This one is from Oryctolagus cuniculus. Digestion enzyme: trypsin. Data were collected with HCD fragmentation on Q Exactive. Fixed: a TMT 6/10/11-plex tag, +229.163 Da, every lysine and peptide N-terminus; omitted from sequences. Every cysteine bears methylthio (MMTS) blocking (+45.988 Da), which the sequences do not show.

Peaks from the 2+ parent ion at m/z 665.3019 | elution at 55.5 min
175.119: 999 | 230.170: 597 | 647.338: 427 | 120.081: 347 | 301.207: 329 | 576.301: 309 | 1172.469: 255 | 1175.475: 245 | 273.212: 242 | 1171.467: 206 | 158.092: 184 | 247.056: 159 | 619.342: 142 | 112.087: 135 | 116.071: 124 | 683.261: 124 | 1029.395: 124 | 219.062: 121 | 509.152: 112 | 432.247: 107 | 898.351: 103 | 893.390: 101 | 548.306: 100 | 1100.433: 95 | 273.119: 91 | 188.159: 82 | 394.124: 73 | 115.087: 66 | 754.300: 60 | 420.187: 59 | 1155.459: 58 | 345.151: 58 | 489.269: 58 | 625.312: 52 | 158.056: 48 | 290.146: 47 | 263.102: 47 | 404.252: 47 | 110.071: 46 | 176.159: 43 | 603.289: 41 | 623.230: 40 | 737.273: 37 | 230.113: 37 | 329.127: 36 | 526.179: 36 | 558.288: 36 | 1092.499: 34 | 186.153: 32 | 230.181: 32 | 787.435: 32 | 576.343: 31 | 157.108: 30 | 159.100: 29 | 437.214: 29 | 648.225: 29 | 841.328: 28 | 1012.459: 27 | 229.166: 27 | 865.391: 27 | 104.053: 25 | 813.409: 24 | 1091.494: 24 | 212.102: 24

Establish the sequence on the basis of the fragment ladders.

A neutral mass of 1328.589 Da follows from the precursor at m/z 665.3019 with charge 2+.

Beginning at water plus a proton (19.018), read the y ions from the C-terminus:
y1 175.119: +156.101 = R
y2 290.146: +115.027 = D
y3 437.214: +147.068 = F
y5 683.261: +246.047 = a gap (could be C(+45.99) + P, in either order)
y6 754.300: +71.039 = A
y7 841.328: +87.028 = S
y8 898.351: +57.023 = G
y9 1029.395: +131.044 = M
Intact peptide (MH+) less the final y ion: 300.20 = A with the terminal +229.16

Here is the b series, read from the N-terminus and starting from a proton (1.007):
b1 301.207: +300.200 = A with the terminal +229.16
b2 432.247: +131.040 = M
b3 489.269: +57.022 = G
b4 576.301: +87.032 = S
b5 647.338: +71.037 = A
b7 893.390: +246.052 = a gap (could be C(+45.99) + P, or D + M, in either order)
(MH+ - H2O) less the final b ion: 418.20 = a gap (residues unknown)

Sequence with mass gaps: AMGSA(246.052 Da)FDR.

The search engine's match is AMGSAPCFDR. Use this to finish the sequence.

- PC(mmts): calculated 246.050, observed 246.052
Calculated mass 1328.588 Da; observed 1328.589 Da.

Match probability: 0.99
Peak assignments: 175.12 (y1) | 230.17 (intact tag) | 647.34 (b5) | 120.08 (immonium F) | 301.21 (b1) | 576.30 (b4) | 273.21 (a1) | 158.09 (y1-NH3) | 247.06 (internal PC) | 619.34 (a5) | 112.09 (immonium R-NH3) | 683.26 (y5) | 1029.40 (y9) | 219.06 (internal PC-CO) | 509.15 (internal PCFD) | 432.25 (b2) | 898.35 (y8) | 893.39 (b7) | 548.31 (a4) | 273.12 (y2-NH3) | 394.12 (internal PCF) | 754.30 (y6) | 420.19 (y3-NH3) | 489.27 (b3) | 290.15 (y2) | 263.10 (internal FD) | 404.25 (a2) | 737.27 (y6-NH3) | 558.29 (b4-H2O) | 157.11 (y1-H2O) | 437.21 (y3) | 841.33 (y7) | 865.39 (a7) | 104.05 (immonium M)